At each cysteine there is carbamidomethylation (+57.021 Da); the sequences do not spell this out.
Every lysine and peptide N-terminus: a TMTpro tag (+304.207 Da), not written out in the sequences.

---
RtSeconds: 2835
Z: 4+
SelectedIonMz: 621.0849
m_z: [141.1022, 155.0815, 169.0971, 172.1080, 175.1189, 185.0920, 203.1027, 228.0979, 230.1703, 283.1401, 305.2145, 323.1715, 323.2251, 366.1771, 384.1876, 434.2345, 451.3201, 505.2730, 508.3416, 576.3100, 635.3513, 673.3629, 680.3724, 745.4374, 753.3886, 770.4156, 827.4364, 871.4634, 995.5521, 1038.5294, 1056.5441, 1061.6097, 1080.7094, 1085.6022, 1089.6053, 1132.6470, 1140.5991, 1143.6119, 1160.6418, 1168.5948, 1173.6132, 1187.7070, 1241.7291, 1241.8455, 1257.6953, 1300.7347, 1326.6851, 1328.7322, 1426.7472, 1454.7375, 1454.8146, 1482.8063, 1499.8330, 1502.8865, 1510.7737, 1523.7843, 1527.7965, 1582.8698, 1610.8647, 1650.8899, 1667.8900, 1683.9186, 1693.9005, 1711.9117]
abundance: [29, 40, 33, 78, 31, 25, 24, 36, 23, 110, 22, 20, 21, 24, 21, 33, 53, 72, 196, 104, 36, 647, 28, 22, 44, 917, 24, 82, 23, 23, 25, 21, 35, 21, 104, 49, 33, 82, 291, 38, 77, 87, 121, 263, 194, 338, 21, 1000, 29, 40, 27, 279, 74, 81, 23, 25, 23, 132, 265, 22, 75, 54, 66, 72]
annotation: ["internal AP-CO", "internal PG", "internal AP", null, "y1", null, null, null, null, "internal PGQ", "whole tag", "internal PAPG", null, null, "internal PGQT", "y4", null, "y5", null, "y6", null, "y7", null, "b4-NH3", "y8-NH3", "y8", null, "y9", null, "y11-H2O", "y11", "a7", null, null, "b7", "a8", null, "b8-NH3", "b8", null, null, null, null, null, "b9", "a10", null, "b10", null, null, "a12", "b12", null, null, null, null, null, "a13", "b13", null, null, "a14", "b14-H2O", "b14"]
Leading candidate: MVARPTEAPAPGQTPPAATASR
Match probability: 0.99
Mods: only the fixed ones | Chemical formula: C100[13C]7H178N30[15N]2O33S | Calculated monoisotopic mass: 2480.3130 Da | Precursor mass error: -1.0 ppm | Explained intensity: 76% | Bond coverage: 13 of 21

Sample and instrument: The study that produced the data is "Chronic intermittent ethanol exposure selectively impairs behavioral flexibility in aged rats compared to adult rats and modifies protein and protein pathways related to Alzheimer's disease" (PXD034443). The material is from Rattus norvegicus. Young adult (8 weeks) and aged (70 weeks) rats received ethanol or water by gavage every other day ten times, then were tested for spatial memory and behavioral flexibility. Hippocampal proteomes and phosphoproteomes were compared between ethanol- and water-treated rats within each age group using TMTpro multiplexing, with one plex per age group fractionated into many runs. Experimental condition: material: hippocampus; time: young adult (8 weeks old at start); tmt mix: ethanol gavage and water gavage rats; fraction: 2. Protease used: trypsin. The peptides were measured on Q Exactive HF.